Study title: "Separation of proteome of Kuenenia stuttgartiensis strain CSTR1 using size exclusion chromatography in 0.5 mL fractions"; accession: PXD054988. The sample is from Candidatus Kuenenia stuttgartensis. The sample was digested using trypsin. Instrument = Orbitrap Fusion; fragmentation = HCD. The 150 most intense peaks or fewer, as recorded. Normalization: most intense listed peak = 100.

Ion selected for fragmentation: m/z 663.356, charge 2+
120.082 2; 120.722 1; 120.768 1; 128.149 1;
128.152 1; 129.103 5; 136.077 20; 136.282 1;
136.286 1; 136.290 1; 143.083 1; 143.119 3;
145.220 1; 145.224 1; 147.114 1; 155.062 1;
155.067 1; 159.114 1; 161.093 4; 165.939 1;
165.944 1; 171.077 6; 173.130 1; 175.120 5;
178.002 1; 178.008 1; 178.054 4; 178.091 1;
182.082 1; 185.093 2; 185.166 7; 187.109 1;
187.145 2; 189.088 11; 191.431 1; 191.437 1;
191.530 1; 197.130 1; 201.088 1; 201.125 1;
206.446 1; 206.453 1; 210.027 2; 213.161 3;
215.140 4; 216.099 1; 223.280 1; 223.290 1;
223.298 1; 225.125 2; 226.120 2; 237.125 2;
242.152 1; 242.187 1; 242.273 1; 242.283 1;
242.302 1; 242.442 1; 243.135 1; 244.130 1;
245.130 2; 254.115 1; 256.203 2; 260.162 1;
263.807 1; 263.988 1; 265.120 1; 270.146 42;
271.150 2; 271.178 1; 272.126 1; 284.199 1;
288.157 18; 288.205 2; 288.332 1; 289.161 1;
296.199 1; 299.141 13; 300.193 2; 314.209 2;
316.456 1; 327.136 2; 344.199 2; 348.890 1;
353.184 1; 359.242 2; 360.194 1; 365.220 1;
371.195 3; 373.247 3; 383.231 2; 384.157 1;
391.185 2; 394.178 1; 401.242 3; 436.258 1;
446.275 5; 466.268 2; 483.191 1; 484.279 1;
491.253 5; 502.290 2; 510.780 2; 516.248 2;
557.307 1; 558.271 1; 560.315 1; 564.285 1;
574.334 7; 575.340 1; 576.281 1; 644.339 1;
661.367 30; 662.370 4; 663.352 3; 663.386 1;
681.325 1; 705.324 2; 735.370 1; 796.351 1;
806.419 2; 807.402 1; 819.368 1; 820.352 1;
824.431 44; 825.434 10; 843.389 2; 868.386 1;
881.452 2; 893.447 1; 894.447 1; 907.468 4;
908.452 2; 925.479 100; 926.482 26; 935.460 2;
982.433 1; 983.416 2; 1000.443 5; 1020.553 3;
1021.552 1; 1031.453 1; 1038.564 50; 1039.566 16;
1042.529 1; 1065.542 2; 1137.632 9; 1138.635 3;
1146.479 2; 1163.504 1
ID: TSVITYSQSALR
ID confidence: secure, 99%
Close rivals: n/a
Modifications: none; Theoretical neutral mass: 1324.6987 Da; Share of listed intensity explained: 77%; Backbone bonds with an ion: 10 of 11; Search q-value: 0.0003; Protein: Histidinol dehydrogenase (hisD, A0A6G7GP84); Organism: Kuenenia stuttgartiensis; Residues whose order the peaks leave open: T1-S2
Peak assignments: 136.077 -> immonium Y | 159.114 -> SV-28 internal | 161.093 -> a2 | 171.077 -> b2-18 | 175.120 -> y1 | 185.166 -> VI-28 internal | 187.109 -> SV internal | 187.145 -> IT-28 internal | 189.088 -> b2 | 197.130 -> IT-18 internal | 213.161 -> VI internal | 215.140 -> IT internal | 216.099 -> SQ internal | 237.125 -> TY-28 internal | 260.162 -> a3 | 265.120 -> TY internal | 270.146 -> b3-18 | 271.150 -> b3-18 M+1 | 271.178 -> y2-17 | 288.157 -> b3 | 288.205 -> y2 | 289.161 -> b3 M+1 | 296.199 -> VIT-18 internal | 300.193 -> SVI internal | 314.209 -> VIT internal | 359.242 -> y3 | 373.247 -> a4 | 383.231 -> b4-18 | 401.242 -> b4 | 446.275 -> y4 | 484.279 -> b5-18 | 502.290 -> b5 | 510.780 -> y9-18^2 | 557.307 -> y5-17 | 560.315 -> y10-18^2 | 574.334 -> y5 | 575.340 -> y5 M+1 | 644.339 -> y6-17 | 661.367 -> y6 | 662.370 -> y6 M+1 | 806.419 -> y7-18 | 807.402 -> y7-17 | 824.431 -> y7 | 825.434 -> y7 M+1 | 907.468 -> y8-18 | 908.452 -> y8-17 | 925.479 -> y8 | 926.482 -> y8 M+1 | 1020.553 -> y9-18 | 1021.552 -> y9-18 M+1 | 1038.564 -> y9 | 1039.566 -> y9 M+1 | 1137.632 -> y10 | 1138.635 -> y10 M+1